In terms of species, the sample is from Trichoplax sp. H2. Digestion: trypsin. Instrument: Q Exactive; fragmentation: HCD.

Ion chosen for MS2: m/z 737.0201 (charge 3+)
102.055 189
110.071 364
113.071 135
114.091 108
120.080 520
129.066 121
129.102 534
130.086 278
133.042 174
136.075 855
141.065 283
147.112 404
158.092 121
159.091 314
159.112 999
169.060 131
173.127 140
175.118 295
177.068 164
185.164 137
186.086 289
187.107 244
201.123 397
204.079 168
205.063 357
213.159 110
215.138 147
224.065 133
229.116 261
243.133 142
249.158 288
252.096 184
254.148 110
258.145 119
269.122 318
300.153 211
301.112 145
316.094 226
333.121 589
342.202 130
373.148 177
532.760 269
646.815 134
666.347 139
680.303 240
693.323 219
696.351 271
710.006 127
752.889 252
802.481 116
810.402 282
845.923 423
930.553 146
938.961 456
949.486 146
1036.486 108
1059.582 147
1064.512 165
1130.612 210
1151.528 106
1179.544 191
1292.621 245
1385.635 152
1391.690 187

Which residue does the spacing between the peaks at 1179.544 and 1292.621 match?
Observed 113.077, residue mass 113.084, matched to leucine or isoleucine (L/I).

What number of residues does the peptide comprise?
A total of 18 residues.

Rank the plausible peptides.
M(+15.99)GQWADIVIDDRLPC(+57.02)FEK [near certain, 99%]

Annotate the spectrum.
* 102.055 = E immonium
* 120.080 = F immonium
* 129.102 = y1-H2O+
* 130.086 = y1-NH3+
* 133.042 = C(cam) immonium
* 141.065 = b2-CH4SO+
* 147.112 = y1+
* 159.091 = W immonium
* 177.068 = a2+
* 205.063 = b2+
* 258.145 = y2-H2O+
* 269.122 = b3-CH4SO+
* 300.153 = int. ADI
* 316.094 = b3-NH3+
* 333.121 = b3+
* 373.148 = int. WAD
* 532.760 = y8++
* 646.815 = y10++
* 680.303 = y5+
* 696.351 = y11++
* 752.889 = y12++
* 810.402 = y13++
* 845.923 = y14++
* 938.961 = y15++
* 949.486 = y7+
* 1064.512 = y8+
* 1179.544 = y9+
* 1292.621 = y10+
* 1391.690 = y11+

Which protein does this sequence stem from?
Calpain catalytic domain-containing protein (TRIADDRAFT_21543, B3RNL8, Trichoplax adhaerens), residues 124 to 141.

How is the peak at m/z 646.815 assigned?
m/z 646.815 is y10++: the last 10 residues (IDDRLPCFEK), charge 2+.

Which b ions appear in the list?
b2 and b3.

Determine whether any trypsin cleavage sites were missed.
1, after R12.